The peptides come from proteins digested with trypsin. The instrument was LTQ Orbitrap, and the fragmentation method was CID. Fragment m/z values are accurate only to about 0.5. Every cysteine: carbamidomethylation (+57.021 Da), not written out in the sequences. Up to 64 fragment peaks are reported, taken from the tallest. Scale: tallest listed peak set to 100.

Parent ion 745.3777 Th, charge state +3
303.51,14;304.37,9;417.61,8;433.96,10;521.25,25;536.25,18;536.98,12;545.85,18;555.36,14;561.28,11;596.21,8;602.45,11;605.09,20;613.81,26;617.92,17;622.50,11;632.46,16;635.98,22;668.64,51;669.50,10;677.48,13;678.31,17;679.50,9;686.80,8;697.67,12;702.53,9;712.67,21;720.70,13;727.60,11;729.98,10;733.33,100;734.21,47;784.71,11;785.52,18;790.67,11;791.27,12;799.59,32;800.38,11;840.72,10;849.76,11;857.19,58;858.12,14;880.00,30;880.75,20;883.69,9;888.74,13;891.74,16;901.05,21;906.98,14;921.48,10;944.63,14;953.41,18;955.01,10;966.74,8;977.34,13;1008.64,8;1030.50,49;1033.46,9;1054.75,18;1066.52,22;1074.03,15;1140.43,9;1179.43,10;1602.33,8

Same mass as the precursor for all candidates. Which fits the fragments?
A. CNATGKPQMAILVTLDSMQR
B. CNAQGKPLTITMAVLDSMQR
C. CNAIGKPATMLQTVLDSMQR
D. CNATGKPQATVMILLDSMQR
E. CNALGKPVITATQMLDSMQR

Option E, CNALGKPVITATQMLDSMQR. Matched fragment ions of the b and y series: 11 for A, 12 for B, 12 for C, 12 for D and 20 for E.

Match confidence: 0.99
Marked peaks:
- 433.96: y3
- 521.25: y4
- 555.36: y9(2+)
- 613.81: b12(2+)
- 635.98: y5
- 668.64: b13-18(2+)
- 678.31: b13(2+)
- 697.67: y12(2+)
- 799.59: b15(2+)
- 857.19: b16(2+)
- 888.74: y16(2+)
- 901.05: b17(2+)
- 953.41: b9
- 966.74: b18(2+)
- 1008.64: y8
- 1030.50: b19(2+)